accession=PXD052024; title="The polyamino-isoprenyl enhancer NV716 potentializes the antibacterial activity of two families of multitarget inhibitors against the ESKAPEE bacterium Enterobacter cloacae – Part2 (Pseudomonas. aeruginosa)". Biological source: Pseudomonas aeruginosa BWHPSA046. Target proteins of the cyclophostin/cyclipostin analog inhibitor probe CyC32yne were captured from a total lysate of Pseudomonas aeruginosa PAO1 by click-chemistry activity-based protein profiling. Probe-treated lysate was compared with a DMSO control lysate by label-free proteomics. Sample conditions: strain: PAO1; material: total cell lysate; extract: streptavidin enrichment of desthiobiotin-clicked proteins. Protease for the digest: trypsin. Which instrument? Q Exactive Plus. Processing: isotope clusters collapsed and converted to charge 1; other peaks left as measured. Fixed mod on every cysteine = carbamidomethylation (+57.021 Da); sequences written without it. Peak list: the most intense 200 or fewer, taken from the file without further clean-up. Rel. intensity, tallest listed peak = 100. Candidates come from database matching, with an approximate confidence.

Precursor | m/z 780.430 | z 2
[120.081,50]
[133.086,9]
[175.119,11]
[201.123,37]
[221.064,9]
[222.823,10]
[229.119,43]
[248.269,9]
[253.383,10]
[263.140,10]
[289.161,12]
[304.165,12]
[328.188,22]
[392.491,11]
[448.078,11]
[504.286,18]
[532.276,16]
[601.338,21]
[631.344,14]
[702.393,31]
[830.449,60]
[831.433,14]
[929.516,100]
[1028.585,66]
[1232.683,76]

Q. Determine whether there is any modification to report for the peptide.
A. No reportable modification.

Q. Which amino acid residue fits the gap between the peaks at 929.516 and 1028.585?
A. The gap is 99.069, which matches valine (V), residue mass 99.068.

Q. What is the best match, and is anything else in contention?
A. DLVGFVVQTAQLGGR
Match probability: 99%

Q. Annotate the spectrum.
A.
175.119,y1
289.161,y3
601.338,y6
702.393,y7
830.449,y8
929.516,y9
1028.585,y10
1232.683,y12
229.119,b2
328.188,b3
532.276,b5
631.344,b6
201.123,a2
504.286,a5
304.165,int VGF
120.081,immonium F

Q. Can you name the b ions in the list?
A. b2, b3, b5 and b6.

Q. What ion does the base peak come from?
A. The peak at m/z 929.516 is y9: the last 9 residues (VQTAQLGGR), charge 1+.

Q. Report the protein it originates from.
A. DNA polymerase III subunit delta' (holB, P52024), residues 93 to 107.